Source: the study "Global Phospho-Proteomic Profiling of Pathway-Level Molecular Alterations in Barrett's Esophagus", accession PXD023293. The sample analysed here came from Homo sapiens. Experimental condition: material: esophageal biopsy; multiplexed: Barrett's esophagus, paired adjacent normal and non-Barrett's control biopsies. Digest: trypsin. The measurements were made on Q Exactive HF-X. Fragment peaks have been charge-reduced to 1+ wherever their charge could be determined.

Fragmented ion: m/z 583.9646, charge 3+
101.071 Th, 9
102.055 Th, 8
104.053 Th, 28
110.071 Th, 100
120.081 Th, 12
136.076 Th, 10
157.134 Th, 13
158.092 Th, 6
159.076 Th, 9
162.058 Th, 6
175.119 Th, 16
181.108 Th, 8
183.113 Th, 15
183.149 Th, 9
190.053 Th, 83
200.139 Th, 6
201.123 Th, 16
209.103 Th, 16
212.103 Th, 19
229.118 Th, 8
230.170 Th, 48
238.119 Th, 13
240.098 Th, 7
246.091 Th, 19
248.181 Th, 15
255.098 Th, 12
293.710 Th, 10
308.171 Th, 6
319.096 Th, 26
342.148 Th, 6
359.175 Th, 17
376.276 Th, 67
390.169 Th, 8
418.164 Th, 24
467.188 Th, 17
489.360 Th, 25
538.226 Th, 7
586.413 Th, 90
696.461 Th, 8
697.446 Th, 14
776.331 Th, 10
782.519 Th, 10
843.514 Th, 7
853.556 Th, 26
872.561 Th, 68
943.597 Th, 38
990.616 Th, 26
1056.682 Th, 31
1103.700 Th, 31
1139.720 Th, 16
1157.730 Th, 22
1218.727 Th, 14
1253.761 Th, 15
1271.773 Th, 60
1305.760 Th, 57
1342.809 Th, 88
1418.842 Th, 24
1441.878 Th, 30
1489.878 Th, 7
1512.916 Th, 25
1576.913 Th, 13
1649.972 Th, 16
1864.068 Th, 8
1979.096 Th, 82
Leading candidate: [Acetyl]-M[Oxidation]EVMNLMEQPIK[TMT6plex], 99%
Modified residues: acetylation on the N-terminus, oxidation on M1 and a TMT 6/10/11-plex tag on K12; Chemical formula: C72[13C]4H129N16[15N]O23S3; Calculated mass: 1748.8714 Da; Matched intensity: 32%; Cleavages seen: 8 of 11; Protein: Junction plakoglobin (JUP, P14923); Position in protein: 1-12; Organism: Homo sapiens
Fragment assignments:
101.071 Th, 9 [imm(Q)]
102.055 Th, 8 [imm(E)]
104.053 Th, 28 [imm(M)]
110.071 Th, 100 [?]
120.081 Th, 12 [?]
136.076 Th, 10 [?]
157.134 Th, 13 [?]
158.092 Th, 6 [?]
159.076 Th, 9 [?]
162.058 Th, 6 [a1+]
175.119 Th, 16 [?]
181.108 Th, 8 [?]
183.113 Th, 15 [?]
183.149 Th, 9 [?]
190.053 Th, 83 [b1+]
200.139 Th, 6 [?]
201.123 Th, 16 [?]
209.103 Th, 16 [?]
212.103 Th, 19 [?]
229.118 Th, 8 [?]
230.170 Th, 48 [tag ion]
238.119 Th, 13 [?]
240.098 Th, 7 [?]
246.091 Th, 19 [?]
248.181 Th, 15 [?]
255.098 Th, 12 [b2-CH4SO+]
293.710 Th, 10 [y3++]
308.171 Th, 6 [?]
319.096 Th, 26 [b2+]
342.148 Th, 6 [?]
359.175 Th, 17 [MNL internal]
376.276 Th, 67 [y1+]
390.169 Th, 8 [a3+]
418.164 Th, 24 [b3+]
467.188 Th, 17 [?]
489.360 Th, 25 [y2+]
538.226 Th, 7 [?]
586.413 Th, 90 [y3+]
696.461 Th, 8 [y4-H2O+]
697.446 Th, 14 [y4-NH3+]
776.331 Th, 10 [b6+]
782.519 Th, 10 [?]
843.514 Th, 7 [y5+]
853.556 Th, 26 [?]
872.561 Th, 68 [?]
943.597 Th, 38 [?]
990.616 Th, 26 [?]
1056.682 Th, 31 [?]
1103.700 Th, 31 [?]
1139.720 Th, 16 [?]
1157.730 Th, 22 [?]
1218.727 Th, 14 [?]
1253.761 Th, 15 [?]
1271.773 Th, 60 [?]
1305.760 Th, 57 [?]
1342.809 Th, 88 [?]
1418.842 Th, 24 [?]
1441.878 Th, 30 [?]
1489.878 Th, 7 [?]
1512.916 Th, 25 [?]
1576.913 Th, 13 [?]
1649.972 Th, 16 [?]
1864.068 Th, 8 [?]
1979.096 Th, 82 [?]